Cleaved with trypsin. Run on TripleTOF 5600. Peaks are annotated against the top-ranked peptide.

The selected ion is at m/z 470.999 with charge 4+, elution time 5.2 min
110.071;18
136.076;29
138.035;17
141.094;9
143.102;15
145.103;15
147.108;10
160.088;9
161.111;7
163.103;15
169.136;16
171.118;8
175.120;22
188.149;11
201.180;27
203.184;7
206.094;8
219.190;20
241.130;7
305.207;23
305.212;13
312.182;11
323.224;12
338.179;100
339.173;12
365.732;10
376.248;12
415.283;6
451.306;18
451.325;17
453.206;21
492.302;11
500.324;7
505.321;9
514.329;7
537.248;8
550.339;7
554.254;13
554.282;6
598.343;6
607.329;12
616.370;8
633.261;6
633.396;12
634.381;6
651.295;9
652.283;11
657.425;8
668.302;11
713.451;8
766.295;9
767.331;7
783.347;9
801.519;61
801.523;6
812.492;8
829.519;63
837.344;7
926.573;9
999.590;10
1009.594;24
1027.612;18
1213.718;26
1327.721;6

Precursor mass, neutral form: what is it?
Multiplying (m/z − 1.00728) by 4 gives a neutral mass of 1879.967 Da.

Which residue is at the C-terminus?
Arginine (R)

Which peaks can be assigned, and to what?
175.12	y1
338.18	y2
453.21	y3
554.25	y4
668.30	y5
376.25	b1
633.40	b3
365.73	b4(2+)
829.52	b5
926.57	b6
1027.61	b7
1327.72	b10
766.30	y6-NH3
837.34	y7-NH3
616.37	b3-NH3
812.49	b5-NH3
1009.59	b7-H2O
598.34	b9-H2O(2+)
801.52	a5
136.08	imm(Y)
305.21	intact tag

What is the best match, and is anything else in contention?
[iTRAQ8plex]-ATRPVPTADNTDYR
Chance of being right: 99%

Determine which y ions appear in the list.
y1, y2, y3, y4 and y5.

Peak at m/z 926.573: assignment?
m/z 926.573 is identified as b6, representing the first 6 residues (ATRPVP), charge 1+.

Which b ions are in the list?
b1, b3, b4, b5, b6, b7 and b10.